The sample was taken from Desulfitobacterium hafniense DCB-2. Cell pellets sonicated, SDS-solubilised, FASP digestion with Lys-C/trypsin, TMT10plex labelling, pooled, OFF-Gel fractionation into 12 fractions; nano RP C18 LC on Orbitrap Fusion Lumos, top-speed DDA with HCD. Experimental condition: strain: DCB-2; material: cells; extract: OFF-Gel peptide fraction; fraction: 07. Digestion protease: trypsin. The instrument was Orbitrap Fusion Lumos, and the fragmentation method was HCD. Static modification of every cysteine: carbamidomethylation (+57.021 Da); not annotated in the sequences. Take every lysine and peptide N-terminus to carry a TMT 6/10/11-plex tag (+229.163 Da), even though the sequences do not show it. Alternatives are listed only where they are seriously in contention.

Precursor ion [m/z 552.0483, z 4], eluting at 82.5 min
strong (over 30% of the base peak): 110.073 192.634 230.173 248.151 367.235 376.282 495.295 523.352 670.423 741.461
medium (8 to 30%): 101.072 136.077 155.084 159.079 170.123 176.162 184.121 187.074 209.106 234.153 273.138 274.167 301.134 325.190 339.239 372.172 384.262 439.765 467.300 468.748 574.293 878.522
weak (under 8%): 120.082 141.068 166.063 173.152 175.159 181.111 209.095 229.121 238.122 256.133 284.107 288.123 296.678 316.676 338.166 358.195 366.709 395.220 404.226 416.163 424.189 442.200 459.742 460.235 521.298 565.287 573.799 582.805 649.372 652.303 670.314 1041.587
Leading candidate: HQPGTGEIDYHAFFK, very high, 99%
Modifications: only the fixed ones; Formula: C97[13C]8H151N23[15N]2O27; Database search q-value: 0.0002; Protein's organism: Desulfitobacterium hafniense
Annotation: 101.072 = immonium Q; 110.073 = immonium H; 120.082 = immonium F; 136.077 = immonium Y; 141.068 = GT-H2O internal; 155.084 = PG internal; 159.079 = GT internal; 181.111 = HA-CO internal; 184.121 = b1++; 187.074 = GE internal; 209.106 = HA internal; 229.121 = ID internal; 230.173 = whole tag; 238.122 = PGT-H2O internal; 248.151 = b2++; 256.133 = PGT internal; 273.138 = YH-CO internal; 288.123 = TGE internal; 296.678 = b3++; 301.134 = YH internal; 316.676 = b4-NH3++; 325.190 = b4++; 339.239 = a1; 366.709 = b5-H2O++; 367.235 = b1; 372.172 = YHA internal; 376.282 = y1; 395.220 = b6-H2O++; 404.226 = b6++; 416.163 = DYH internal; 439.765 = y5++; 442.200 = PGTGE internal; 459.742 = b7-H2O++; 460.235 = b7-NH3++; 467.300 = a2; 468.748 = b7++; 495.295 = b2; 521.298 = y6++; 523.352 = y2; 573.799 = b9-H2O++; 574.293 = b9-NH3++; 582.805 = b9++; 649.372 = b4; 670.423 = y3; 741.461 = y4; 878.522 = y5; 1041.587 = y6